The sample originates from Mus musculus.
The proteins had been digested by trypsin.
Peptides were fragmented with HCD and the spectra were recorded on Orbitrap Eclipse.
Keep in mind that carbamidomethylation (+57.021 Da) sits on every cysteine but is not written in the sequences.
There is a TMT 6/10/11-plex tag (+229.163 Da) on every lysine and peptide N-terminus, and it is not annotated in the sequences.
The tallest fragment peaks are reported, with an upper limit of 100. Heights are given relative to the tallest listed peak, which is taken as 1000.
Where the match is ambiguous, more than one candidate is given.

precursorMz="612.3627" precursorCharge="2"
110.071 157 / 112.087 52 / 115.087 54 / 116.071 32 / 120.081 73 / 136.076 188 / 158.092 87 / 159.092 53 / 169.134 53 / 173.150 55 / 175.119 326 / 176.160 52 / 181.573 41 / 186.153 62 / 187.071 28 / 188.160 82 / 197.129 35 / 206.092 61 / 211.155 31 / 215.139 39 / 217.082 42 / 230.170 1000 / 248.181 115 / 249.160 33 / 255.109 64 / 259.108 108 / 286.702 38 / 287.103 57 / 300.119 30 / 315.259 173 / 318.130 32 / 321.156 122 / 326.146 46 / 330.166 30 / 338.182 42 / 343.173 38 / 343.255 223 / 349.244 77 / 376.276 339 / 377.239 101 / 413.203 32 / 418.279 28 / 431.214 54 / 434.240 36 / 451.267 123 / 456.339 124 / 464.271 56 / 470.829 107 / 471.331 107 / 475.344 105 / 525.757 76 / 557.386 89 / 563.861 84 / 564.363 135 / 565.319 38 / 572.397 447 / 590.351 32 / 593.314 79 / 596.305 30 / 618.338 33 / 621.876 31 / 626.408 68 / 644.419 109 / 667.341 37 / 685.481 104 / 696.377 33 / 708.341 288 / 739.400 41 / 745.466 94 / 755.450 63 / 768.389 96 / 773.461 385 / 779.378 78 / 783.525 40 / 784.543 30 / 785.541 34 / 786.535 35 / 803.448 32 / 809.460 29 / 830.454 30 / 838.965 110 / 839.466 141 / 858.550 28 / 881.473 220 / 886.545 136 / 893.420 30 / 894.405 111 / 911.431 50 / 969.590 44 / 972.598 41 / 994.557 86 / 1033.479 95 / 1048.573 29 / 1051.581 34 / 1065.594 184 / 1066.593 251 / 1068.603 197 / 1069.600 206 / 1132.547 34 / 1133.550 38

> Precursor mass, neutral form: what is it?
The calculation (m/z − 1.00728) × 2 returns 1222.711 Da.

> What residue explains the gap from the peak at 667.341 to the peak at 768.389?
Gap of 101.048 observed, consistent with residue mass 101.048 for threonine (T).

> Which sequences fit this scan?
#1 IITSELYR (almost certain, 99%)

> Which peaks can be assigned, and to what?
112.087 -> immonium R-NH3, 136.076 -> immonium Y, 158.092 -> y1-NH3, 175.119 -> y1, 230.170 -> cleaved tag, 300.119 -> TSE-H2O internal, 315.259 -> a1, 318.130 -> TSE internal, 321.156 -> y2-NH3, 330.166 -> SEL internal, 338.182 -> y2, 343.255 -> b1, 431.214 -> ITSE internal, 434.240 -> y3-NH3, 451.267 -> y3, 456.339 -> b2, 557.386 -> b3, 626.408 -> b4-H2O, 644.419 -> b4, 667.341 -> y5, 745.466 -> a5, 755.450 -> b5-H2O, 768.389 -> y6, 773.461 -> b5, 858.550 -> a6, 881.473 -> y7, 886.545 -> b6
Likely also present: FSEDADRVLPVK/3 at m/z 612.02, with 376.276 -> y1, 464.271 -> b2, 475.344 -> y2, 572.397 -> y3, 593.314 -> b3, 685.481 -> y4, 708.341 -> b4, 779.378 -> b5, 894.405 -> b6